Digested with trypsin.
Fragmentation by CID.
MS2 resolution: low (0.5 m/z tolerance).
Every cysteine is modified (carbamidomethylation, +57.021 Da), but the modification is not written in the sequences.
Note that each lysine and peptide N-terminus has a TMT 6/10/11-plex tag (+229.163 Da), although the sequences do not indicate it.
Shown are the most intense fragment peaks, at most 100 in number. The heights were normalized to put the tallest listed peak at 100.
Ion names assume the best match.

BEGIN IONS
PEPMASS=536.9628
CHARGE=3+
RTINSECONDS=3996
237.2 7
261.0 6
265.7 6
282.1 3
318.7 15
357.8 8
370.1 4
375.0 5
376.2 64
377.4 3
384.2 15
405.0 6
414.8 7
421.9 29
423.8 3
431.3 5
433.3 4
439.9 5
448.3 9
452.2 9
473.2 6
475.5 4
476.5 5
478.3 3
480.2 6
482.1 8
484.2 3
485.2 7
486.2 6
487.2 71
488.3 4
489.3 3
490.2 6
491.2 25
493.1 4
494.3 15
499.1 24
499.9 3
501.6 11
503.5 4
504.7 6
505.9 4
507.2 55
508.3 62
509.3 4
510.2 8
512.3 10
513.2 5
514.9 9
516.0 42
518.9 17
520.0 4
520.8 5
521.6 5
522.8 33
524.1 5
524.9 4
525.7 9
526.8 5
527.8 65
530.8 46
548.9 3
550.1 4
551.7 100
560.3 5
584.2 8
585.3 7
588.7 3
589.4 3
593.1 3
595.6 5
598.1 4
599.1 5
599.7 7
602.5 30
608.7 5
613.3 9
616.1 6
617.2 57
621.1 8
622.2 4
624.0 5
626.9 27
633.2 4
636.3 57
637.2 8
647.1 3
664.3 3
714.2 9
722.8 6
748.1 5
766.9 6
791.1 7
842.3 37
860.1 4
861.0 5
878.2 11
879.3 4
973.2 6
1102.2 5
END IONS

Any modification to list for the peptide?
None to report.

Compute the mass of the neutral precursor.
By the relation M = (m/z − 1.00728) × 3, M is 1607.867 Da.

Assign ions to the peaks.
y1 at 376.2 | y2 at 507.2 | y3 at 636.3 | y3++ at 318.7 | y4++ at 384.2 | y5++ at 448.3 | b4 at 714.2 | b5 at 842.3 | b5++ at 421.9 | b6++ at 487.2 | b7++ at 551.7 | b8++ at 617.2 | prec-H2O+++ at 530.8 | y3 iso1 at 637.2

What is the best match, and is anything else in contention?
EIIEQMEMK
Estimated probability: 0.99

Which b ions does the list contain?
b4, b5, b6, b7 and b8.

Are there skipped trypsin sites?
No missed sites.

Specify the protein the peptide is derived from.
Exocyst complex component 5 (Exoc5, Q3TPX4), residues 523 to 531.

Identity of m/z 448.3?
The ion y5++ gives the peak at m/z 448.3; it corresponds to the last 5 residues (QMEMK), charge 2+.